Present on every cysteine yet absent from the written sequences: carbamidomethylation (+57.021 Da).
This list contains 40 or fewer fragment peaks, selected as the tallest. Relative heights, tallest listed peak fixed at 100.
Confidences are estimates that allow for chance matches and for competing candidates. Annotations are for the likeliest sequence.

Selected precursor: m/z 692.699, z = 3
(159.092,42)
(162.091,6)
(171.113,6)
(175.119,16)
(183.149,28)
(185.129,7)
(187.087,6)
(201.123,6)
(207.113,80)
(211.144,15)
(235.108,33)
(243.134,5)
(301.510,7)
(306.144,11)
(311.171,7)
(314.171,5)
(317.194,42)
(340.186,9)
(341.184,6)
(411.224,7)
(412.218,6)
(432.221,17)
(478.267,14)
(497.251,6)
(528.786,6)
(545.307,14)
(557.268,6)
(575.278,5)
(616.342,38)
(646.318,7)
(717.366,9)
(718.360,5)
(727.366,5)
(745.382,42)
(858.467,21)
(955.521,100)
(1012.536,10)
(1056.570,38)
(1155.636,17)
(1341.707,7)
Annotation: y1 at 175.119; y3 at 317.194; y4 at 432.221; y5 at 545.307; y6 at 616.342; y7 at 745.382; y8 at 858.467; y9 at 955.521; y9^2 at 478.267; y10 at 1056.570; y10^2 at 528.786; y11 at 1155.636; y12 at 1341.707; b2 at 235.108; b3 at 306.144; b6-H2O at 575.278; b7-H2O at 646.318; a2 at 207.113; VA internal at 171.113; PL-CO internal at 183.149; AL internal at 185.129; VT internal at 201.123; PL internal at 211.144; LE internal at 243.134; LEA internal at 314.171; PLE internal at 340.186; PLEA internal at 411.224; imm. W at 159.092
Leading candidate: SFATSVAAWVTPLEALDAAR (prob. 99%)
Modifications: none; Chemical formula: C94H146N24O29; Calculated monoisotopic mass: 2075.0688 Da; Share of listed intensity explained: 89%; Protein match: fumarylacetoacetase (fahA, A0ABY6I9W1); Position in protein: 249-268; Organism: Streptomyces peucetius

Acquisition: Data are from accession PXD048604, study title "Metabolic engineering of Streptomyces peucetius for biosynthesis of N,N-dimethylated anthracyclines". Species of origin: Streptomyces peucetius subsp. caesius. The digest was prepared with trypsin. MS/MS on Q Exactive HF, fragmentation by HCD.